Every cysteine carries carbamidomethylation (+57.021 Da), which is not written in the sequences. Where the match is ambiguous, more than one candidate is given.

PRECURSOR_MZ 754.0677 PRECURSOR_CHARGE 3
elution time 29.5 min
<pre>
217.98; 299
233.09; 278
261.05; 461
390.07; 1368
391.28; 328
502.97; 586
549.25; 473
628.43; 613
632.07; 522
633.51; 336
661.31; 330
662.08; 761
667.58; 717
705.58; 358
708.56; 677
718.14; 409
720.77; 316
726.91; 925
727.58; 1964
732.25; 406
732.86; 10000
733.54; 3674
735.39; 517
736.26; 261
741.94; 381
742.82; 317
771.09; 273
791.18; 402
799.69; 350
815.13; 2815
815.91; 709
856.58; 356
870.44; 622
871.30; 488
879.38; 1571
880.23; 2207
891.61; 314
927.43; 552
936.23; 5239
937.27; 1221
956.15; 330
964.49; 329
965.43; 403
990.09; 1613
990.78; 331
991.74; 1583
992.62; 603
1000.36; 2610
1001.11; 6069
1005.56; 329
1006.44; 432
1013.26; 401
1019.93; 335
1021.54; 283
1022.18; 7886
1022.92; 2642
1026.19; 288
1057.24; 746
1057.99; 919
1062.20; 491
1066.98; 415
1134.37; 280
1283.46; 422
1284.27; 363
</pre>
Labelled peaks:
y(5) 549.25
y(9) 1005.56
y(14) 2+ 815.13
y(15) 2+ +E 879.38
y(16) 2+ +I 936.23
y(17) 2+ +E 1000.36
y(18) 2+ +I 1057.24
b(2) +M[+15.9949]I 261.05
b(3) +E 390.07
b(10) 2+ 628.43
b(12) 2+ +TI 735.39
b(14) 2+ +EI 856.58
b(16) 2+ +SE 964.49
b(17) 2+ +D 1022.18
b(18) 2+ +A 1057.99
y(17)-H2O 2+ 991.74
a(2) 233.09
Sequences that fit: {"M[+15.9949]IEIEKPRIETIEISEDAK": "99%"}
Modified residues: oxidation on M1 | Chemical formula: C97H166N24O35S | Calculated monoisotopic mass: 2259.1668 Da | Mass error: +6.4 ppm | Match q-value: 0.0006 | Residues whose order the peaks leave open: K6-E10, T11-I12, E13-I14, S15-E16

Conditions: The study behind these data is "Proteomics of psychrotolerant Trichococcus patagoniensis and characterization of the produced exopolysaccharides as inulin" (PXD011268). The material is from Trichococcus patagoniensis. Experimental condition: strain: DSM 18806T; material: cells; treatment: growth at 0 °C; extract: French press lysate, in-gel tryptic digest; fraction: gel slice c. Proteolysis was carried out with trypsin. Recorded with CID fragmentation (instrument: LTQ Orbitrap). Expect fragment mass errors of up to 0.5 m/z.